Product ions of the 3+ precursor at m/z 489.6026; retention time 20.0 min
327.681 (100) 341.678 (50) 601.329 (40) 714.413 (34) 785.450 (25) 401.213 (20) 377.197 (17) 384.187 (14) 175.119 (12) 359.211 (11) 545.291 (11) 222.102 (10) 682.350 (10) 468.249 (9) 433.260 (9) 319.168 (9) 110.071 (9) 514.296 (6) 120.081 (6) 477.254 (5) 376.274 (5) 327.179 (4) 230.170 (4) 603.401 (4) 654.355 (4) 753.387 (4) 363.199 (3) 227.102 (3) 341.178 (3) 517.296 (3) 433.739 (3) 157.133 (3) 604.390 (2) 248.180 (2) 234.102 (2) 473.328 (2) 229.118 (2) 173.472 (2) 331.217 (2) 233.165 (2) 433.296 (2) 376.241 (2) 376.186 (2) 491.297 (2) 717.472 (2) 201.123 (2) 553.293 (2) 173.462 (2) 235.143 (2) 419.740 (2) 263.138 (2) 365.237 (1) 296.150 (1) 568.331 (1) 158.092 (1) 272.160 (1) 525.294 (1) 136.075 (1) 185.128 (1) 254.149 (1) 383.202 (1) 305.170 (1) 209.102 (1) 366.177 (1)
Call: [+229.1629]-EWHALSIPER (high)
Modifications: a TMT 6/10/11-plex tag on the N-terminus
Elemental formula: C64[13C]4H104N17[15N]O18
Calculated mass: 1465.7881 Da
Precursor error: -1.4 ppm
Intensity explained: 61%
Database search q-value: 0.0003
Protein's organism: Chaetomium thermophilum
Measured neutral mass: 1465.786 Da
Matched peaks: 110.071 H immonium, 157.133 internal AL-CO, 158.092 y1-NH3, 175.119 y1, 185.128 internal AL, 201.123 internal LS, 209.102 internal HA, 227.102 internal PE, 230.170 intact tag, 254.149 internal ALS-H2O, 272.160 internal ALS, 331.217 a1, 341.678 b3 2+, 359.211 b1, 377.197 b4 2+, 383.202 y3-H2O, 384.187 y3-NH3, 401.213 y3, 433.739 b5 2+, 468.249 b6-H2O 2+, 477.254 b6 2+, 514.296 y4, 517.296 a2, 545.291 b2, 601.329 y5, 654.355 a3, 682.350 b3, 714.413 y6, 753.387 b4, 785.450 y7

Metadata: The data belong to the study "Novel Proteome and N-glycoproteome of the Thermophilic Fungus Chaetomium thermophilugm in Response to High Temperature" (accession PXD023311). The sample was sourced from Thermochaetoides thermophila. Experimental condition: strain: CGMCC 3.17990; material: mycelium; medium: CCM medium; time: 3 days growth; temperature: 30, 50 and 55 °C mixed in one TMT set; fraction: 1. Protease: trypsin. Data were collected with HCD fragmentation on Q Exactive Plus.